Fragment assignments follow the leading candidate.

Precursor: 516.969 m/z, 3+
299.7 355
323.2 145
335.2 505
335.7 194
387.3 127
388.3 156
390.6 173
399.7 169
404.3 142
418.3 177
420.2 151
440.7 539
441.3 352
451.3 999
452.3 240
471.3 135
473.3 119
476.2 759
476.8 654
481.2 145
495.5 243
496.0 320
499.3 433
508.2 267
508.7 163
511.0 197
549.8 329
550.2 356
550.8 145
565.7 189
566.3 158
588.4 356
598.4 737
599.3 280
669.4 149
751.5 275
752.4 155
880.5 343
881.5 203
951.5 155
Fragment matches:
451.3 y1
598.4 y2
299.7 y2²⁺
669.4 y3
335.2 y3²⁺
399.7 y4²⁺
481.2 y5²⁺
566.3 y7²⁺
418.3 b1
588.4 b3
751.5 b4
880.5 b5
440.7 b5²⁺
951.5 b6
476.2 b6²⁺
550.2 b7²⁺
511.0 parent-H2O³⁺
452.3 y1+i
599.3 y2+i
752.4 b4+i
881.5 b5+i
Proposed peptide: (+304.21)-LGIYEAM(+15.99)K(+304.21) 99%
Mods: a TMTpro tag on the N-terminus, oxidation on M7 and a TMTpro tag on K8 | Calculated monoisotopic mass: 1547.8878 Da | Taxon: Homo sapiens | Residues the ladder does not order: G2-I3

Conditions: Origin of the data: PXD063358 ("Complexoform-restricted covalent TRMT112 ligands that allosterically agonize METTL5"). The sample originates from Homo sapiens. Recorded for this sample: strain: Ramos; material: cells; extract: streptavidin enrichment of probe-labelled proteins (protein-directed ABPP); method: TMT multiplex, MS3, Orbitrap; multiplexed conditions: DMSO or competitors FWG-1A, FWG-1B, FWG-2A, FWG-2B (50 µM, 3 h) followed by alkyne probes FWG-3A, FWG-3B, FWG-4A, FWG-4B (10 µM, 1 h); fraction: 08. The proteins were cleaved with trypsin. Peptides were fragmented with CID. The fragment scans are low resolution (about ±0.5 m/z).